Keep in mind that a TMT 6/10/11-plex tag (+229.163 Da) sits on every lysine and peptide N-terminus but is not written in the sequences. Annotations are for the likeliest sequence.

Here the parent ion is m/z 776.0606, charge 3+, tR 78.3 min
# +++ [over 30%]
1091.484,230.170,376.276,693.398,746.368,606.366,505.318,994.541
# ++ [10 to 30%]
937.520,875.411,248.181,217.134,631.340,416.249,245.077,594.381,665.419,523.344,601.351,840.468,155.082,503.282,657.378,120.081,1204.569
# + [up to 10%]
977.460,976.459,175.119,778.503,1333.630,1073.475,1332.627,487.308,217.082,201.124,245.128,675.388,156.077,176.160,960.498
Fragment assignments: y1 = 376.276 | y2 = 505.318 | y3 = 606.366 | y4 = 693.398 | y5 = 840.468 | y6 = 937.520 | y7 = 994.541 | b1 = 416.249 | b2 = 503.282 | b3 = 631.340 | b4 = 746.368 | b5 = 875.411 | b6 = 976.459 | b7 = 1091.484 | b8 = 1204.569 | b9 = 1332.627 | y2-H2O = 487.308 | y4-H2O = 675.388 | b7-H2O = 1073.475 | GP internal = 155.082 | TD internal = 217.082 | PF-CO internal = 217.134 | DE internal = 245.077 | PF internal = 245.128 | F immonium = 120.081 | intact tag = 230.170 | b6 isotope = 977.460 | b9 isotope = 1333.630
Likeliest peptide: WSQDETDIQGPFSTEK
Estimated probability: 0.99
Chemical formula: C97[13C]8H158N22[15N]2O35; From protein: CD2 antigen cytoplasmic tail-binding protein 2 homolog (holn1, Q9VKV5); Residues: 267-282; Precursor neutral mass: 2325.160 Da

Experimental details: The sample was sourced from Drosophila melanogaster. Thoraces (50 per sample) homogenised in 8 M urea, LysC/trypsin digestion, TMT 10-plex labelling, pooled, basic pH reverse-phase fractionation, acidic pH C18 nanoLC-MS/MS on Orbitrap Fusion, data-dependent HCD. Recorded for this sample: run type: fraction series; strain: w1118; material: thorax (skeletal muscle), male; mixed conditions: age 1 week and 8 weeks; fraction: 13. Digest: trypsin. Setup: Orbitrap Fusion, HCD.